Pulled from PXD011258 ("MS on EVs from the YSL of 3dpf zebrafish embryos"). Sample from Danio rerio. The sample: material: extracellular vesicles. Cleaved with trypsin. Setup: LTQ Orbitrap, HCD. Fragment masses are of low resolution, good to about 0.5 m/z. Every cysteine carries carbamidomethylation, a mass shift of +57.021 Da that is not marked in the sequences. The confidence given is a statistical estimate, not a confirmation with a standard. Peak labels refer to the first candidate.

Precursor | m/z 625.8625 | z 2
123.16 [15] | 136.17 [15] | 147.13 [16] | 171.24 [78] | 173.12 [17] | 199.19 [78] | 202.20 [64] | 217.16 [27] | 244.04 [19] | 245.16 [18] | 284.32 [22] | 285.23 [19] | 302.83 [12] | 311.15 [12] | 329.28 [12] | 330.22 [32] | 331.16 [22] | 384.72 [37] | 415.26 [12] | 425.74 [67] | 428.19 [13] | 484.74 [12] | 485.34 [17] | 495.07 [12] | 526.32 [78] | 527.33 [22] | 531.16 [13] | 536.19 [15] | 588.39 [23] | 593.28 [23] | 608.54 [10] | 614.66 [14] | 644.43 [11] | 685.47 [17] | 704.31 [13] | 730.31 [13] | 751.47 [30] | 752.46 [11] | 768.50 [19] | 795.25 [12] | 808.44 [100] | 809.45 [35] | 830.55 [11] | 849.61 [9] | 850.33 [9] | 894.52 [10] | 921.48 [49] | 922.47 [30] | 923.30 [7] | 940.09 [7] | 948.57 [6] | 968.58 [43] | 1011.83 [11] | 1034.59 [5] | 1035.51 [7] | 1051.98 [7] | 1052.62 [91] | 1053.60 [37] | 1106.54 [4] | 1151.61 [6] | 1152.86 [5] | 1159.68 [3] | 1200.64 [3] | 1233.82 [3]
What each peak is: 136.17 -> imm. Y, 147.13 -> y1, 171.24 -> a2, 199.19 -> b2, 330.22 -> b3, 415.26 -> a4, 588.39 -> y6, 751.47 -> y7, 752.46 -> y7+i, 808.44 -> y8, 809.45 -> y8+i, 921.48 -> y9, 922.47 -> y9+i, 1034.59 -> y10-H2O, 1035.51 -> y10-NH3, 1052.62 -> y10, 1053.60 -> y10+i, 1151.61 -> y11
Candidates: {"VVMLGYGSLIAK": "99%"}
Modifications: none
Formula: C58H99N13O15S
Theoretical neutral mass: 1249.7104 Da
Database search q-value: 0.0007
Observed mass: 1249.710 Da
Residues whose order the peaks leave open: G7-A11